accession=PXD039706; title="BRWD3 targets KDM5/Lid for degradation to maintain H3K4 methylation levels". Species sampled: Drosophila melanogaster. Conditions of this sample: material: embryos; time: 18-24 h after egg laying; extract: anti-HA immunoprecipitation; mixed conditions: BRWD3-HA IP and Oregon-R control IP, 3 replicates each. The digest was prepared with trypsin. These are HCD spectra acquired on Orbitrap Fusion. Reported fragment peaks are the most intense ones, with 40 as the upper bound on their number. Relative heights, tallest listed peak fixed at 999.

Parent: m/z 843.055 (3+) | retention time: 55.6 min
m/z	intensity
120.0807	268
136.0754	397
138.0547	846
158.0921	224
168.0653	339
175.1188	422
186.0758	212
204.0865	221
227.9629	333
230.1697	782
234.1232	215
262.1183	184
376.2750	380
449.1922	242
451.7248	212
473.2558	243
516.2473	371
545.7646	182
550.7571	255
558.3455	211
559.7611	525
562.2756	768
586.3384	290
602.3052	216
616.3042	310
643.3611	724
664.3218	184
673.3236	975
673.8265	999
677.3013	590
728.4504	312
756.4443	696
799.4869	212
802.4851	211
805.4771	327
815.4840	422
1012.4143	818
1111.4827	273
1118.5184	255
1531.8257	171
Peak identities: 175.12 is y1 +R, 449.19 is y4 +GGC[+57.0215], 562.28 is y5 +I, 677.30 is y6 +D, 1012.41 is y9 +GYD, 1111.48 is y10 +V, 451.72 is b5²⁺, 516.25 is b6²⁺ +E, 1118.52 is b7 +S, 559.76 is b7²⁺, 616.30 is b8²⁺ +L, 673.32 is b9²⁺ +N, 158.09 is y1-NH3, 550.76 is b7-H2O²⁺, 664.32 is b9-H2O²⁺, 136.08 is immonium Y, 230.17 is tag ion, 673.83 is b9²⁺ iso1
Candidates:
1) [+229.1629]-REEEEESLNAVGYDDIGGC[+57.0215]R (0.99)
Elemental formula: C100[13C]4H164N29[15N]O41S; Bond coverage: 11 of 19; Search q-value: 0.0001; Stretches of unproven order: R1-E5, G12-D14, G17-C19